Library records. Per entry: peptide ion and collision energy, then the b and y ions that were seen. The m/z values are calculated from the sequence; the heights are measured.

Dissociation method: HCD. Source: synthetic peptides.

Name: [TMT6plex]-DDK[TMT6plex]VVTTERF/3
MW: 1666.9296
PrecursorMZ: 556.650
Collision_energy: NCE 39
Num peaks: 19
166.086 15 y1
226.119 6 y3²⁺
322.187 40 y2
345.197 38 b1
409.245 38 b3²⁺
451.230 5 y3
458.779 73 b4²⁺
460.224 67 b2
508.313 100 b5²⁺
552.278 6 y4
558.837 43 b6²⁺
604.864 42 y8²⁺
609.361 19 b7²⁺
653.325 15 y5
662.377 23 y9²⁺
673.882 48 b8²⁺
752.394 14 y6
851.462 6 y7
916.550 2 b4

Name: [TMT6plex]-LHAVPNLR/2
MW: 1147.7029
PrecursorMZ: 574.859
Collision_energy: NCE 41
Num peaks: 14
175.119 84 y1
288.203 13 y2
325.713 6 b4²⁺
343.254 61 b1
402.246 3 y3
403.735 12 y7²⁺
431.261 2 b6²⁺
480.313 58 b2
499.299 58 y4
551.350 100 b3
598.367 23 y5
650.419 61 b4
669.404 46 y6
806.463 60 y7

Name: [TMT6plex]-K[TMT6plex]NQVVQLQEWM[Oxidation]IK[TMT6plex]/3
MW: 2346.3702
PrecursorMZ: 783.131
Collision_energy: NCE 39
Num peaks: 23
294.218 2 b1²⁺
351.239 8 b2²⁺
376.276 50 y1
415.268 69 b3²⁺
464.803 74 b4²⁺
489.360 31 y2
514.337 66 b5²⁺
578.366 100 b6²⁺
587.428 6 b1
634.908 26 b7²⁺
636.395 8 y3
698.937 18 b8²⁺
701.471 5 b2
763.459 14 b9²⁺
822.474 5 y4
829.530 10 b3
856.498 1 b10²⁺
928.598 11 b4
951.517 3 y5
1027.666 10 b5
1079.576 2 y6
1155.725 6 b6
1268.809 2 b7

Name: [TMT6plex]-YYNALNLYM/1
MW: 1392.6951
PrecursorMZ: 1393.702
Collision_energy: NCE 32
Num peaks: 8
393.234 26 b1
556.297 24 b2
670.340 46 b3
741.377 72 b4
854.461 58 b5
968.504 100 b6
1081.588 42 b7
1244.651 16 b8